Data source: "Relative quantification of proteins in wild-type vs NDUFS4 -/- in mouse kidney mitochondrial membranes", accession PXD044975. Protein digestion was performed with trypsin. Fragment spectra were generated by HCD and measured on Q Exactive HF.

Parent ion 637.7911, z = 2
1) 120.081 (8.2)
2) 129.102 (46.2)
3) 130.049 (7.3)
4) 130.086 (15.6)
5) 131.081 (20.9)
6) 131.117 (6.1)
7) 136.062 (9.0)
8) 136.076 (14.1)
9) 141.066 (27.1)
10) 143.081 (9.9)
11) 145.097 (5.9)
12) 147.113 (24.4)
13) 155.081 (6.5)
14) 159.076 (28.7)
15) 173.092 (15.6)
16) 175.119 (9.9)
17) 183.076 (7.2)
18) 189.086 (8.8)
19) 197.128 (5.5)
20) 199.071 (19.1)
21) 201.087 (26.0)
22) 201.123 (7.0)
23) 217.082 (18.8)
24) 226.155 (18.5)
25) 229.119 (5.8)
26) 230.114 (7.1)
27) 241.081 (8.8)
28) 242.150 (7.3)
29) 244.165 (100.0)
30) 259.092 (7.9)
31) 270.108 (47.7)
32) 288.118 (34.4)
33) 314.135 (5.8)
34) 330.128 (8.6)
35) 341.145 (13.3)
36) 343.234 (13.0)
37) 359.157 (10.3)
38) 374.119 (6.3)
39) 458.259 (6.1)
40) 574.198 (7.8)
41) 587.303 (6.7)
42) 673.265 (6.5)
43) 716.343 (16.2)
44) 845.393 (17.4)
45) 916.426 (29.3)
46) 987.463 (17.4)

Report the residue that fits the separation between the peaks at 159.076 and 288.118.
The peaks are 129.042 apart, matching glutamate (E) with residue mass 129.043.

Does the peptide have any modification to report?
Negative.

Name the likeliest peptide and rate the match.
ASEAAEEEDVPK
Certainty: 99%

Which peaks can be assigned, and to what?
y1-H2O (129.10), y1-NH3 (130.09), a2 (131.08), b2-H2O (141.07), AA internal (143.08), y1 (147.11), b2 (159.08), EA-CO internal (173.09), EA-H2O internal (183.08), SE-CO internal (189.09), VP internal (197.13), SE-H2O internal (199.07), EA internal (201.09), SE internal (217.08), y2-H2O (226.16), EE-H2O internal (241.08), y2 (244.17), EE internal (259.09), b3-H2O (270.11), b3 (288.12), AEE internal (330.13), b4-H2O (341.15), y3 (343.23), b4 (359.16), EED internal (374.12), y4 (458.26), y5 (587.30), y6 (716.34), y7 (845.39), y8 (916.43), y9 (987.46)

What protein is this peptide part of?
Large ribosomal subunit protein bL12m (Mrpl12, Q9DB15), residues 115 to 126.

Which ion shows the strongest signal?
The annotation at m/z 244.165 is y2, which stands for the last 2 residues (PK), charge 1+.